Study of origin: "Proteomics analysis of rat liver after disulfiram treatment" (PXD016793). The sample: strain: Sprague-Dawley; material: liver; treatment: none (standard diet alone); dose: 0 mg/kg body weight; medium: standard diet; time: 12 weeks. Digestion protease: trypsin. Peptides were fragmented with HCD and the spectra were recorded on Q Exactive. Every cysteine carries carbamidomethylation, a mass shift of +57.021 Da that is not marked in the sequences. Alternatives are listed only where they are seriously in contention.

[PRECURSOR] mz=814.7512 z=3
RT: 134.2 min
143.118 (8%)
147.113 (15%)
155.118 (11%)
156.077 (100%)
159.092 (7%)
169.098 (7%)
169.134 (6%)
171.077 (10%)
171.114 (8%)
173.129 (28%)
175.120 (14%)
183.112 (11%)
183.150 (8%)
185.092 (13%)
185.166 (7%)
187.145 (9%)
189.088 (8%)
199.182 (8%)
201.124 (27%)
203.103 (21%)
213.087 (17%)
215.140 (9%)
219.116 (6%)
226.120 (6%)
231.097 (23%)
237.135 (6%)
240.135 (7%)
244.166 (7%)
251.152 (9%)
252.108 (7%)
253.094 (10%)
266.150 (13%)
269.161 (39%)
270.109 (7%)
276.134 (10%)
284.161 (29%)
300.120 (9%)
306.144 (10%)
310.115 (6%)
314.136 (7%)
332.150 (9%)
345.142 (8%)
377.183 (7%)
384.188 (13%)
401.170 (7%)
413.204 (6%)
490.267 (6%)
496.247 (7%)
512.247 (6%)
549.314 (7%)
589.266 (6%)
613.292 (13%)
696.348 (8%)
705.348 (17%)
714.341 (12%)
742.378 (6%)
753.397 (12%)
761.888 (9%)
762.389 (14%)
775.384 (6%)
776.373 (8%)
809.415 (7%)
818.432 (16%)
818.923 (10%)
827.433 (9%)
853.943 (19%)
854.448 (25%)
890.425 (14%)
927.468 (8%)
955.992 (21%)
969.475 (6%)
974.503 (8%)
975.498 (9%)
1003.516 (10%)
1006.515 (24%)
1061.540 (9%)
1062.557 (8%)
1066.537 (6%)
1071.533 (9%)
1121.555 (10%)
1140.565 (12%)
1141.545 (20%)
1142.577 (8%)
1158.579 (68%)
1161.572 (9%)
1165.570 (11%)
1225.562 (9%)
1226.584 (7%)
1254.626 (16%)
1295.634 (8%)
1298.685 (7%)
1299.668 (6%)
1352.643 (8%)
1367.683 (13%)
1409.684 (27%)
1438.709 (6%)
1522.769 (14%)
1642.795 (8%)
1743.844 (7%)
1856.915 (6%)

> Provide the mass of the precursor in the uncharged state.
In daltons, 2441.232, from (m/z − 1.00728) × 3.

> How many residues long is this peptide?
23 residues long.

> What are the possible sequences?
LSTETGFALLGGHPSFLTTQDIH (0.99)

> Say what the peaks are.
[(143.12, "LG-CO internal"), (156.08, "y1"), (171.08, "ST-H2O internal"), (171.11, "LG internal"), (173.13, "a2"), (183.11, "b2-H2O"), (185.09, "PS internal"), (187.15, "LT-CO internal"), (189.09, "ST internal"), (201.12, "b2"), (203.10, "TT internal"), (213.09, "TE-H2O internal"), (215.14, "LT internal"), (231.10, "TE internal"), (251.15, "y2-H2O"), (252.11, "GGH internal"), (269.16, "y2"), (276.13, "GFA internal"), (284.16, "b3-H2O"), (306.14, "TGF internal"), (345.14, "TQD internal"), (377.18, "TGFA internal"), (384.19, "y3"), (413.20, "b4-H2O"), (512.25, "y4"), (613.29, "y5"), (696.35, "y13-H2O++"), (705.35, "y13++"), (714.34, "y6"), (761.89, "y14++"), (762.39, "y14++ isotope"), (809.42, "y7-H2O"), (818.43, "y15++"), (827.43, "y7"), (853.94, "y16++"), (854.45, "y16++ isotope"), (955.99, "y18++"), (974.50, "y8"), (975.50, "y8 isotope"), (1006.52, "y19++"), (1061.54, "y9"), (1121.56, "y21++"), (1140.57, "y10-H2O"), (1141.55, "y10-NH3"), (1158.58, "y10"), (1295.63, "y11"), (1352.64, "y12"), (1409.68, "y13"), (1522.77, "y14")]

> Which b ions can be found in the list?
b2.